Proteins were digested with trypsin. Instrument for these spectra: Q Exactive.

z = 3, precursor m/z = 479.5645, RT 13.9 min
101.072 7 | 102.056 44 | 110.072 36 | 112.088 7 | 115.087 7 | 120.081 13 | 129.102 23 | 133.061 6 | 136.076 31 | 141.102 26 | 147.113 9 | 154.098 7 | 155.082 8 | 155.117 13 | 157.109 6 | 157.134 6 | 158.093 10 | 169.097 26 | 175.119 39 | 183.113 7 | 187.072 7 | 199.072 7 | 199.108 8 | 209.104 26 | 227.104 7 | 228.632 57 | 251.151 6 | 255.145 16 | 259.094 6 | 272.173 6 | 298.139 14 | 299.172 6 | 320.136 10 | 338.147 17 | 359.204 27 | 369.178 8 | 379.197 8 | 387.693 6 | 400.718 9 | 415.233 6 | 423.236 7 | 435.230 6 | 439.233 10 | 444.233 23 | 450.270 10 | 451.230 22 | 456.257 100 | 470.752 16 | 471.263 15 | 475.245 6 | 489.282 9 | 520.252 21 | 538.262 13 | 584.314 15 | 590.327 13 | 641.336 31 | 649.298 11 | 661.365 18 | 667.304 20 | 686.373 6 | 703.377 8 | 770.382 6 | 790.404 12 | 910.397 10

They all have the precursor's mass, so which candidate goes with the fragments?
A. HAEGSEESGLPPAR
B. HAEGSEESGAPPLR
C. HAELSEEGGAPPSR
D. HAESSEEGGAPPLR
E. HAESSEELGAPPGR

C
b and y ions matched in the spectrum: 3 for A, 3 for B, 13 for C, 3 for D and 3 for E.

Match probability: 0.99
Fragment annotation:
m/z 175.119: y(1)
m/z 359.204: y(3)
m/z 456.257: y(4)
m/z 228.632: y(4)^2
m/z 584.314: y(6)
m/z 641.336: y(7)
m/z 770.382: y(8)
m/z 209.104: b(2)
m/z 338.147: b(3)
m/z 451.230: b(4)
m/z 538.262: b(5)
m/z 667.304: b(6)
m/z 910.397: b(9)
m/z 157.109: y(1)-H2O
m/z 158.093: y(1)-NH3
m/z 439.233: y(4)-NH3
m/z 255.145: y(5)-H2O^2
m/z 320.136: b(3)-H2O
m/z 520.252: b(5)-H2O
m/z 649.298: b(6)-H2O
m/z 423.236: a(4)
m/z 141.102: AP-CO internal
m/z 169.097: AP internal
m/z 187.072: EG internal
m/z 259.094: EE internal
m/z 102.056: imm. E
m/z 110.072: imm. H
m/z 112.088: imm. R-NH3